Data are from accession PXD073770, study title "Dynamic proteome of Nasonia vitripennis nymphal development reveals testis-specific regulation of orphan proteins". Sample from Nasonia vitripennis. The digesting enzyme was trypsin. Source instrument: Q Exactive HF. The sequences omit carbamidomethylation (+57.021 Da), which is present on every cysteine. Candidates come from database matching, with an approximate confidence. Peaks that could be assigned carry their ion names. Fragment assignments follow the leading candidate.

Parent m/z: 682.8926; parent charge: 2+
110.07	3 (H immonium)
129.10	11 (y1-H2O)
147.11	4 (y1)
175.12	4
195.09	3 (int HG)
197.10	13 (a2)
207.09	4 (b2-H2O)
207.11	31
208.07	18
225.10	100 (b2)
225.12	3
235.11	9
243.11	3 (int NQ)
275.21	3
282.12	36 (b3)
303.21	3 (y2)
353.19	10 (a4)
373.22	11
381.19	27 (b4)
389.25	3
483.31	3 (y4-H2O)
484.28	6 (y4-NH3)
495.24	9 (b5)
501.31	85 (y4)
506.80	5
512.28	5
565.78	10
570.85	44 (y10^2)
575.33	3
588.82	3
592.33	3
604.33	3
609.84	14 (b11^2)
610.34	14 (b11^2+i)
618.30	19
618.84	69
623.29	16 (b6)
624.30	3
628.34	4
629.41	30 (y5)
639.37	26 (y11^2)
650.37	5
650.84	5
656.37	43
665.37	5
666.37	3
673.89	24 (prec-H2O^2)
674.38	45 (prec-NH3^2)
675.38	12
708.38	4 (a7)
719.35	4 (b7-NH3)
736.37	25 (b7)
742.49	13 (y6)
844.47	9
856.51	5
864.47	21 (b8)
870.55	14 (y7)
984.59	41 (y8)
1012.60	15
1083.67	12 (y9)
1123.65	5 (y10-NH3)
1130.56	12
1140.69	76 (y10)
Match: SHGVNQLKPTRK
Confidence: 99%
Mods: none | Elemental formula: C58H101N21O17 | Theoretical neutral mass: 1363.7684 Da | Precursor mass error: +1.6 ppm | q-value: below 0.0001 | Protein match: Ribosomal protein L15 (100115408, A0A7M7R3L3) | Residues: 86-97 | Organism: Nasonia vitripennis